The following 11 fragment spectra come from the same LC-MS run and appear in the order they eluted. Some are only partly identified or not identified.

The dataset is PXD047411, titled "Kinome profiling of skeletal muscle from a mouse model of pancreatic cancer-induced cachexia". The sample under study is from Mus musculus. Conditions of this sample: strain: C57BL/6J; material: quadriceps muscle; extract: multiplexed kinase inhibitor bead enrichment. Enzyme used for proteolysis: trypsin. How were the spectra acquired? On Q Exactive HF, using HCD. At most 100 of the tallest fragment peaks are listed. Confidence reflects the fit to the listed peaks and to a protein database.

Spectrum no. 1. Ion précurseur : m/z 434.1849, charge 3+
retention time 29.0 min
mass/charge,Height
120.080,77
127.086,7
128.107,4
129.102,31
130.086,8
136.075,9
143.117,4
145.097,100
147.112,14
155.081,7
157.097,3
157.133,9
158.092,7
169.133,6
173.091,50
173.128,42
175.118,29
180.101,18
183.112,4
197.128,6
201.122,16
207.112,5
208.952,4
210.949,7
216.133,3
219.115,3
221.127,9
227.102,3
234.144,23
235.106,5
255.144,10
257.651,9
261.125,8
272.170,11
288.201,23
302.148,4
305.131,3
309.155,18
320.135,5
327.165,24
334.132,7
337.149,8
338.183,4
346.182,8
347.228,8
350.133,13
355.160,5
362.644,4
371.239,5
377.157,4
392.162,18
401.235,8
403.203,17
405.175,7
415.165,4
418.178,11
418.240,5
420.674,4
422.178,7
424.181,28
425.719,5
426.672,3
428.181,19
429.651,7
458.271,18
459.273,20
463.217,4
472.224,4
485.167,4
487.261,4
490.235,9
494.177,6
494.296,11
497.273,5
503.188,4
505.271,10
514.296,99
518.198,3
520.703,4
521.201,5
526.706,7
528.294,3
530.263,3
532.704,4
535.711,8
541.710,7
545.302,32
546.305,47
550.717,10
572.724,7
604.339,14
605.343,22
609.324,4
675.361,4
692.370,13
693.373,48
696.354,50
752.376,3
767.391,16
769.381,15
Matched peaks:
* 175.118 = y1
* 346.182 = y4
* 403.203 = y5
* 490.235 = y6
* 429.651 = y10++
* 494.177 = y11++
* 550.717 = y12++
* 405.175 = y13+++
* 201.122 = b2
* 158.092 = y1-NH3
* 472.224 = y6-H2O
* 485.167 = y11-H2O++
* 541.710 = y12-H2O++
* 183.112 = b2-H2O
* 173.128 = a2
* 428.181 = precursor-H2O+++
Putative peptide: SLLEGEGSSGGGGR with a calcium ion in place of two protons (+37.947 Da); the site is not settled
Match confidence: 0.40

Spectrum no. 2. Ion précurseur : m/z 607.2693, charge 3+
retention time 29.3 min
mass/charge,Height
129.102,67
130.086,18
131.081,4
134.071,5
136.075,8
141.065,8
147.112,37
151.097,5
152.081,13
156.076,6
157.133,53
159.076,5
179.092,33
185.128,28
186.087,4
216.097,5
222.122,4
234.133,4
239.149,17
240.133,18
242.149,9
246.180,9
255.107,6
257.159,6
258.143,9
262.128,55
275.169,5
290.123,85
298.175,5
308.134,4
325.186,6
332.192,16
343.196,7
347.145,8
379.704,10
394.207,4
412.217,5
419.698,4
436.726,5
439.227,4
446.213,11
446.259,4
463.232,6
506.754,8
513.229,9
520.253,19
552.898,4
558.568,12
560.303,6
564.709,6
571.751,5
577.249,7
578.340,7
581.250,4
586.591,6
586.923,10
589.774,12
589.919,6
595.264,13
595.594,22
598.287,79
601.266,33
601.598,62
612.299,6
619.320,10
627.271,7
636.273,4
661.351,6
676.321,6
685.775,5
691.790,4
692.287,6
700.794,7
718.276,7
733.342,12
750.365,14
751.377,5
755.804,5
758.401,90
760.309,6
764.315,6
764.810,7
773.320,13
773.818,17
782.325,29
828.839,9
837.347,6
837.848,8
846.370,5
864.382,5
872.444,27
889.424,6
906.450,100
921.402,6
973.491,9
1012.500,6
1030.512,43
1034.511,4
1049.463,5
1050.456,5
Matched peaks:
* 147.112 = y1
* 275.169 = y2
* 571.751 = y10++
* 636.273 = y11++
* 700.794 = y12++
* 782.325 = y13++
* 846.370 = y14++
* 257.159 = b2
* 773.320 = b13++
* 837.347 = b14++
* 129.102 = y1-H2O
* 130.086 = y1-NH3
* 258.143 = y2-NH3
* 627.271 = y11-H2O++
* 691.790 = y12-H2O++
* 692.287 = y12-NH3++
* 773.818 = y13-NH3++
* 239.149 = b2-H2O
* 240.133 = b2-NH3
* 564.709 = b9-NH3++
* 685.775 = b11-NH3++
* 764.315 = b13-H2O++
* 764.810 = b13-NH3++
* 828.839 = b14-NH3++
* 601.266 = precursor-H2O+++
* 601.598 = precursor-NH3+++
* 136.075 = imm(Y)
* 837.848 = b14++ M+1
Putative peptide: QKYEETQAELEASQK and a calcium ion in place of two protons (+37.947 Da), position not fixed by the fragments
Match confidence: 0.90
Species: Mus musculus

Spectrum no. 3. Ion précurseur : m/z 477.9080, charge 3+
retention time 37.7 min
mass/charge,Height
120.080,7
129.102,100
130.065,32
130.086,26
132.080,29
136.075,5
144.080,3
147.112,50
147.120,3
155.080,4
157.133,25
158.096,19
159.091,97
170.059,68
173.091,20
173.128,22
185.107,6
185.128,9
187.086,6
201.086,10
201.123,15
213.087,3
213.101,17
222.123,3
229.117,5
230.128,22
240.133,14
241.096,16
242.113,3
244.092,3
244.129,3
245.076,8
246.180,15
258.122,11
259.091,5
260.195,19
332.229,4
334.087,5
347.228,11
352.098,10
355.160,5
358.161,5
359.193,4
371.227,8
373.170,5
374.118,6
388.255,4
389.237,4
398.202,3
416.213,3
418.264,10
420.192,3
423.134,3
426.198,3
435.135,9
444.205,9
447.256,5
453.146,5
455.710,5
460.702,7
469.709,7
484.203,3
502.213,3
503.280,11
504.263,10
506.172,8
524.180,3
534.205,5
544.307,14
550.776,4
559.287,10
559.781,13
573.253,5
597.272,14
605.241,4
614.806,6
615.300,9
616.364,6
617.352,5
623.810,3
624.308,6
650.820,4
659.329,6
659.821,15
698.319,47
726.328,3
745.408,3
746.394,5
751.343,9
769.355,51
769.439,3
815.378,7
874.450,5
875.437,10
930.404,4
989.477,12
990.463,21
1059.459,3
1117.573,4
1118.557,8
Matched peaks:
* 147.112 = y1
* 260.195 = y2
* 389.237 = y3
* 504.263 = y4
* 617.352 = y5
* 746.394 = y6
* 875.437 = y7
* 990.463 = y8
* 1118.557 = y9
* 559.781 = y9++
* 624.308 = y10++
* 659.821 = y11++
* 185.128 = b2
* 815.378 = b7
* 129.102 = y1-H2O
* 130.086 = y1-NH3
* 371.227 = y3-H2O
* 550.776 = y9-H2O++
* 615.300 = y10-H2O++
* 650.820 = y11-H2O++
* 157.133 = a2
* 355.160 = EKD-H2O internal
* 358.161 = EID internal
* 373.170 = EKD internal
* 374.118 = DEE internal
* 444.205 = AEKD internal
* 502.213 = EKDE internal
Putative peptide: IAEKDEEIDQ[Deamidated]LK
Match confidence: 0.95
Modifications: deamidation on Q10; Precursor mass error: -8.3 ppm; Intensity explained: 32%; Bond coverage: 11 of 11

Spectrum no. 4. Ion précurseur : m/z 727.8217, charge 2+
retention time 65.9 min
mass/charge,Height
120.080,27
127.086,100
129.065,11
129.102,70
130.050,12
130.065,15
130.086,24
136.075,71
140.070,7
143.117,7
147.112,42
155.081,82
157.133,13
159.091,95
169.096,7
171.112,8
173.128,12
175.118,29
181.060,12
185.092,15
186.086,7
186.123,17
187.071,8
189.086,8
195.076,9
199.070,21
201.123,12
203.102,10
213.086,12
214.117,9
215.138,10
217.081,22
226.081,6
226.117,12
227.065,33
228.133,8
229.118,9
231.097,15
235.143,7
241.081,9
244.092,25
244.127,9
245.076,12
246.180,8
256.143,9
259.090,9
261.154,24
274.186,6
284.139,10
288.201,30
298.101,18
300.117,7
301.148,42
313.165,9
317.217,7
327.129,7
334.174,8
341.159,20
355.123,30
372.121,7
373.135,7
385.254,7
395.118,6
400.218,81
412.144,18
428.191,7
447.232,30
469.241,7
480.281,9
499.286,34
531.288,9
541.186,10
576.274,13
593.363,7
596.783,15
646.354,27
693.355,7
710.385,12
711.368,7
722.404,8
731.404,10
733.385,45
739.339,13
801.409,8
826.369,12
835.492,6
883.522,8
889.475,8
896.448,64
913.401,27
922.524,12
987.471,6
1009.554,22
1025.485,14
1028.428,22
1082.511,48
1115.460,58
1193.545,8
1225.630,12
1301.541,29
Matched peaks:
* 147.112 = y1
* 301.148 = y3
* 400.218 = y4
* 499.286 = y5
* 646.354 = y6
* 733.385 = y7
* 896.448 = y8
* 1025.485 = y9
* 1082.511 = y10
* 245.076 = b2
* 373.135 = b3
* 129.102 = y1-H2O
* 130.086 = y1-NH3
* 186.123 = y2-H2O
* 1193.545 = y11-NH3
* 596.783 = y11-H2O++
* 227.065 = b2-H2O
* 355.123 = b3-H2O
* 412.144 = b4-H2O
* 541.186 = b5-H2O
* 217.081 = a2
* 334.174 = SFV internal
* 120.080 = imm(F)
* 136.075 = imm(Y)
Putative peptide: EDQGEYSFVVD[Dehydrated]GK
Match confidence: 0.65

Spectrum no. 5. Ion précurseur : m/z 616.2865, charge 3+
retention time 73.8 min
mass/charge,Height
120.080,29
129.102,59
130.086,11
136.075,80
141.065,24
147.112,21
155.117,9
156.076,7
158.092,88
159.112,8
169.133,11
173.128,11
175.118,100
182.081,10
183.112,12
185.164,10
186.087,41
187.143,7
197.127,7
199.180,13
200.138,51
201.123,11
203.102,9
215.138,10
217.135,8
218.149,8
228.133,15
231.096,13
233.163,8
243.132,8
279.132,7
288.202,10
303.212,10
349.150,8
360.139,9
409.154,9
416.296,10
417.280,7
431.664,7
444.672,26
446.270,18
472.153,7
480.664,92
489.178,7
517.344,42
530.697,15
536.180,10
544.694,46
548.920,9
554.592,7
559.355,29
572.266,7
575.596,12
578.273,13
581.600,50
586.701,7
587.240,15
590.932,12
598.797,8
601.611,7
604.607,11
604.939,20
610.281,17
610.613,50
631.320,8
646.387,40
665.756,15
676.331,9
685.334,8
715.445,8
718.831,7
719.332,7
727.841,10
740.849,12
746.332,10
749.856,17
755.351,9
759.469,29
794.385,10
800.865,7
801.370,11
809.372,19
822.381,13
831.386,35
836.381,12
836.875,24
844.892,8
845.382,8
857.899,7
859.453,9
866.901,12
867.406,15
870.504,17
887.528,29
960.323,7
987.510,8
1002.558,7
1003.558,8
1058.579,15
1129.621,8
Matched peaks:
* 175.118 = y1
* 303.212 = y2
* 416.296 = y3
* 517.344 = y4
* 646.387 = y5
* 759.469 = y6
* 887.528 = y7
* 1002.558 = y8
* 685.334 = y11++
* 749.856 = y12++
* 831.386 = y13++
* 554.592 = y13+++
* 866.901 = y14++
* 578.273 = y14+++
* 186.087 = b2
* 349.150 = b3
* 960.323 = b8
* 836.875 = b14++
* 200.138 = y3-NH3++
* 870.504 = y7-NH3
* 676.331 = y11-H2O++
* 740.849 = y12-H2O++
* 822.381 = y13-H2O++
* 857.899 = y14-H2O++
* 158.092 = a2
* 610.281 = precursor-H2O+++
* 610.613 = precursor-NH3+++
* 173.128 = SL-CO internal
* 183.112 = SL-H2O internal
* 187.143 = TL-CO internal
* 197.127 = TL-H2O internal
* 201.123 = SL internal
* 203.102 = ET-CO internal
* 215.138 = TL internal
* 231.096 = ET internal
* 243.132 = LE internal
* 136.075 = imm(Y)
* 867.406 = y14++ M+1
* 1003.558 = y8 M+1
Putative peptide: NAYEESLDQLETLKR + a calcium ion in place of two protons (+37.947 Da) (site open)
Match confidence: 0.90

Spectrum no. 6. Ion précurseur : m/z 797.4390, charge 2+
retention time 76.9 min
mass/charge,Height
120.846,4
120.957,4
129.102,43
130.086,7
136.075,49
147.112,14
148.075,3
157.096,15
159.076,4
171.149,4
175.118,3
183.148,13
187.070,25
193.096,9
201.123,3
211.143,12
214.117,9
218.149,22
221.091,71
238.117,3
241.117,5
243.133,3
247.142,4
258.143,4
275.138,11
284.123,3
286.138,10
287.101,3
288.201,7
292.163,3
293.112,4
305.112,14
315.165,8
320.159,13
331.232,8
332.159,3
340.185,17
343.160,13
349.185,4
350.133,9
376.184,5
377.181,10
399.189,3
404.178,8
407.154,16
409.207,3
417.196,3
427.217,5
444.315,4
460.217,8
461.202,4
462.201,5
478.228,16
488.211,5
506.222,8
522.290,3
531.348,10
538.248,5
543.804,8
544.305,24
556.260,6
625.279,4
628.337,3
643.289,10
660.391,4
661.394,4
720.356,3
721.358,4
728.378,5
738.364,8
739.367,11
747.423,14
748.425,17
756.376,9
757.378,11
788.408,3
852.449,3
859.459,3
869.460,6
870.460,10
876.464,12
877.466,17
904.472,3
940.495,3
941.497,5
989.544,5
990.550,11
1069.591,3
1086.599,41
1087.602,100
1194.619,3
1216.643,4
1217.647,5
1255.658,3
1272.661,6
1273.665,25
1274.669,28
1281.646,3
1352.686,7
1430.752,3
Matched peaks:
* 147.112 = y1
* 1194.619 = y10
* 1281.646 = y11
* 1352.686 = y12
* 129.102 = y1-H2O
* 130.086 = y1-NH3
* 258.143 = y2-H2O
* 748.425 = y6-H2O
* 877.466 = y7-H2O
* 990.550 = y8-H2O
* 1430.752 = b13-NH3
* 136.075 = imm(Y)
Putative peptide: KLASADIETYLLEK
Match confidence: 0.50

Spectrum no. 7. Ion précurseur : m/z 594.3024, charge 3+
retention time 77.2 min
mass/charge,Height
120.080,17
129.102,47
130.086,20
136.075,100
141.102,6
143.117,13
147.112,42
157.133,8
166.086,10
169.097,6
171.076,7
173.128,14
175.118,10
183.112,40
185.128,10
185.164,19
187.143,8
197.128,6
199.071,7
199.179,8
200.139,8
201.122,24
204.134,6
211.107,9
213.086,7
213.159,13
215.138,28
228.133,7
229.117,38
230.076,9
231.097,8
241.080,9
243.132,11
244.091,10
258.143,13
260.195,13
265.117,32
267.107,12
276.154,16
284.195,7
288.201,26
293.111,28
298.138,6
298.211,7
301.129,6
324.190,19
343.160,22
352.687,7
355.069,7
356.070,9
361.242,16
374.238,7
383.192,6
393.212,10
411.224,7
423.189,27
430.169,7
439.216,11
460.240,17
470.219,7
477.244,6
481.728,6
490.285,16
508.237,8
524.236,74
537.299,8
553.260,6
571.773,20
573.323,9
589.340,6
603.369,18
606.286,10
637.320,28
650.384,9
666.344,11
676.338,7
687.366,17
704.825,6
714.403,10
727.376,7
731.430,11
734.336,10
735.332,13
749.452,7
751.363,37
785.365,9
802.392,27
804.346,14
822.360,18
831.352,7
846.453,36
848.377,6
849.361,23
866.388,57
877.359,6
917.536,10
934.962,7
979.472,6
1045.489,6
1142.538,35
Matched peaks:
* 147.112 = y1
* 260.195 = y2
* 361.242 = y3
* 490.285 = y4
* 603.369 = y5
* 731.430 = y6
* 846.453 = y7
* 477.244 = b4
* 606.286 = b5
* 735.332 = b6
* 822.360 = b7
* 129.102 = y1-H2O
* 130.086 = y1-NH3
* 714.403 = y6-NH3
* 804.346 = b7-H2O
* 136.075 = imm(Y)
Putative peptide: KNAYEESLDQLETLK
Match confidence: 0.99
Modifications: none; Precursor mass error: -2.1 ppm; Intensity explained: 25%; Bond coverage: 11 of 14

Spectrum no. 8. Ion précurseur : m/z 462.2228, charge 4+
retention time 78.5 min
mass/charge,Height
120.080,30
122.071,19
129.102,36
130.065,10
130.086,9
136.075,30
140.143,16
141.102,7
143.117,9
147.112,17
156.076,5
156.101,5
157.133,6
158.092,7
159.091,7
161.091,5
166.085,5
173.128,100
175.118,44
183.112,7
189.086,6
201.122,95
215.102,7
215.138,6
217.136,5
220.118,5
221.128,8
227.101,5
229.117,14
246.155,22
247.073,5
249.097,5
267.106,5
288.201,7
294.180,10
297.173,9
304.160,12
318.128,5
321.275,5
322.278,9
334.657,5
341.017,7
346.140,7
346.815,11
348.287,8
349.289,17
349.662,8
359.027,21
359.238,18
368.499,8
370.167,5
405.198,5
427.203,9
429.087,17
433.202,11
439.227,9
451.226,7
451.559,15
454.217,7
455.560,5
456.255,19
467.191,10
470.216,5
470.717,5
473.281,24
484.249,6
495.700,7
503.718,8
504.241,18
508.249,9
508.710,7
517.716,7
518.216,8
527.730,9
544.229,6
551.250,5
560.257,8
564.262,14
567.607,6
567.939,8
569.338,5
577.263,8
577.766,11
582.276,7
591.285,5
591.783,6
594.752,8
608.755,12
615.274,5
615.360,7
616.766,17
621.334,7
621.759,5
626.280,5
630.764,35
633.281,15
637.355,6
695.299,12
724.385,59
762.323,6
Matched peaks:
* 175.118 = y1
* 246.155 = y2
* 359.238 = y3
* 473.281 = y4
* 189.086 = b2
* 439.227 = b4
* 220.118 = b4++
* 467.191 = b8++
* 517.716 = b9++
* 630.764 = b11++
* 158.092 = y1-NH3
* 456.255 = y4-NH3
* 569.338 = y5-NH3
* 508.710 = b9-H2O++
* 621.759 = b11-H2O++
* 161.091 = a2
* 518.216 = b9++ M+1
Putative peptide: TSIHIMPDTPEINLAR plus a calcium ion in place of two protons (+37.947 Da), site not determined
Match confidence: 0.90
Species: Mus musculus

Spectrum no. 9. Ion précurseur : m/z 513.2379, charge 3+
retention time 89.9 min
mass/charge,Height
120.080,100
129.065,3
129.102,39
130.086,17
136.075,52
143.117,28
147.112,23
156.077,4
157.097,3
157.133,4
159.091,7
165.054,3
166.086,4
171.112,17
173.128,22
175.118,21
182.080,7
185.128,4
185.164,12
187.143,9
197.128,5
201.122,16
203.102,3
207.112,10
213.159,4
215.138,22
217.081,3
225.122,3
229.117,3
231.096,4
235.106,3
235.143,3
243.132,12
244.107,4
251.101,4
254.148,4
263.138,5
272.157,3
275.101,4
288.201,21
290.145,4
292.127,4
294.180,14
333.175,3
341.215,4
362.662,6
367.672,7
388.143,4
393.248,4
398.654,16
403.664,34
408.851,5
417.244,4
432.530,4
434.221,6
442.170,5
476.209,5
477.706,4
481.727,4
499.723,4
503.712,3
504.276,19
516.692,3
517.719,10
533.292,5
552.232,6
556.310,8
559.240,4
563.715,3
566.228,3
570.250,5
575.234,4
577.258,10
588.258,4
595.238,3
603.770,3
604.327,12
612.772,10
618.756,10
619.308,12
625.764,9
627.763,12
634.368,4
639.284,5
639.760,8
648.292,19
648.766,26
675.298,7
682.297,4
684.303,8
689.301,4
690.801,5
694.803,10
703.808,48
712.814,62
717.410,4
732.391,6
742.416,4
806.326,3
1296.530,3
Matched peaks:
* 175.118 = y1
* 288.201 = y2
* 417.244 = y3
* 504.276 = y4
* 619.308 = y5
* 732.391 = y6
* 499.723 = y8++
* 612.772 = y10++
* 408.851 = y10+++
* 648.292 = y11++
* 432.530 = y11+++
* 712.814 = y12++
* 243.132 = b2
* 806.326 = b7
* 603.770 = y10-H2O++
* 639.284 = y11-H2O++
* 703.808 = y12-H2O++
* 225.122 = b2-H2O
* 215.138 = a2
Putative peptide: LEAPELDLDSELR and a calcium ion in place of two protons (+37.947 Da), position not fixed by the fragments
Match confidence: 0.90
Species: Mus musculus

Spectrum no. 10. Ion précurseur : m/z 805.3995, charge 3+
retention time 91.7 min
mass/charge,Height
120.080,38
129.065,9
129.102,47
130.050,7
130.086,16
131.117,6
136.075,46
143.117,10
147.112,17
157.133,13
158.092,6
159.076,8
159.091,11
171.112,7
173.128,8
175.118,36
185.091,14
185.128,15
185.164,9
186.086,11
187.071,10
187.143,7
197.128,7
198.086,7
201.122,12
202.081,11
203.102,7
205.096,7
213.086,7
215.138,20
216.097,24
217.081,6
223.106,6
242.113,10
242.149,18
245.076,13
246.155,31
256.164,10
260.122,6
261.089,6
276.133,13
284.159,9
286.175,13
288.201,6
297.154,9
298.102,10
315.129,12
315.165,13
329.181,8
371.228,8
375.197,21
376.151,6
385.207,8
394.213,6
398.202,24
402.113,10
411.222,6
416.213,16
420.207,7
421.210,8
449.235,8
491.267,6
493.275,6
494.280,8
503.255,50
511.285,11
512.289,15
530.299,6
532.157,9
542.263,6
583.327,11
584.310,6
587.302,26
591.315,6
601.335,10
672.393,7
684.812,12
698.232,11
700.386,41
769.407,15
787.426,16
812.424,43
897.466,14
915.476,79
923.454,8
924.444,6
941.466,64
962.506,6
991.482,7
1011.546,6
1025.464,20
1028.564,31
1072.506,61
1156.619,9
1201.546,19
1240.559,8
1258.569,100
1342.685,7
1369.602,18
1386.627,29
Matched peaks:
* 175.118 = y1
* 246.155 = y2
* 375.197 = y3
* 503.255 = y4
* 812.424 = y7
* 941.466 = y8
* 1072.506 = y9
* 1201.546 = y10
* 1258.569 = y11
* 1386.627 = y12
* 371.228 = b3
* 587.302 = b5
* 700.386 = b6
* 394.213 = b7++
* 915.476 = b8
* 1028.564 = b9
* 1156.619 = b10
* 1342.685 = b12
* 158.092 = y1-NH3
* 584.310 = y5-H2O
* 398.202 = y7-NH3++
* 923.454 = y8-H2O
* 924.444 = y8-NH3
* 1240.559 = y11-H2O
* 1369.602 = y12-NH3
* 684.812 = y12-H2O++
* 769.407 = b7-H2O
* 385.207 = b7-H2O++
* 897.466 = b8-H2O
* 449.235 = b8-H2O++
* 672.393 = a6
* 159.076 = GE-CO internal
* 173.128 = IS-CO internal
* 186.086 = QG internal
* 187.071 = GE internal
* 198.086 = SQ-H2O internal
* 201.122 = IS internal
* 216.097 = SQ internal
* 217.081 = TD internal
* 242.149 = QI internal
* 261.089 = EM internal
* 315.129 = QGE internal
* 329.181 = ISQ internal
Putative peptide: KLETDISQIQGEMED[Dehydrated]IVQEAR
Match confidence: 0.75

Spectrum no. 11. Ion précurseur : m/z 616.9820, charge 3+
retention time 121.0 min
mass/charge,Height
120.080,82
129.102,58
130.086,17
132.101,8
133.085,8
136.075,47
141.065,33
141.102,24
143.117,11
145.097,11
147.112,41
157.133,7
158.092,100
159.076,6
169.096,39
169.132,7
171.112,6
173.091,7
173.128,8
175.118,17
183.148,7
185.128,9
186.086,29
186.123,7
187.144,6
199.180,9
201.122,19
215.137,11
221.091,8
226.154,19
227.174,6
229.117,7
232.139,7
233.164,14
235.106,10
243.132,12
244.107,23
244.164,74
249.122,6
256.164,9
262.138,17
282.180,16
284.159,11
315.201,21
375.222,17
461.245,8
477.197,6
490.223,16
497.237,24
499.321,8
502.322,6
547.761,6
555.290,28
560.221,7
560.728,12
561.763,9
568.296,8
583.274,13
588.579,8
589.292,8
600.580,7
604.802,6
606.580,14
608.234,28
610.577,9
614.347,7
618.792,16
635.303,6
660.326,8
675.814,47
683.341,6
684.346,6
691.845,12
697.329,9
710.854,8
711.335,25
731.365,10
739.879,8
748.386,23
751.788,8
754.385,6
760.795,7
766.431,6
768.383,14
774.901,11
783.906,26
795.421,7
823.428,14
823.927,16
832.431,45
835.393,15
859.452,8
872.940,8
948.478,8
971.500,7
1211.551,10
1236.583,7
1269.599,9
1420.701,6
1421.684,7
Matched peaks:
* 147.112 = y1
* 244.164 = y2
* 315.201 = y3
* 499.321 = y5
* 614.347 = y6
* 561.763 = y10++
* 1269.599 = y11
* 635.303 = y11++
* 691.845 = y12++
* 748.386 = y13++
* 783.906 = y14++
* 832.431 = y15++
* 555.290 = y15+++
* 186.086 = b2
* 129.102 = y1-H2O
* 130.086 = y1-NH3
* 226.154 = y2-H2O
* 739.879 = y13-NH3++
* 774.901 = y14-H2O++
* 823.428 = y15-H2O++
* 158.092 = a2
* 256.164 = AIA internal
* 282.180 = PAI internal
* 120.080 = imm(F)
* 823.927 = y15-H2O++ M+1
Putative peptide: NAPAIIFIDELDAIAPK with a calcium ion in place of two protons (+37.947 Da); the site is not settled
Match confidence: 0.90
Species: Mus musculus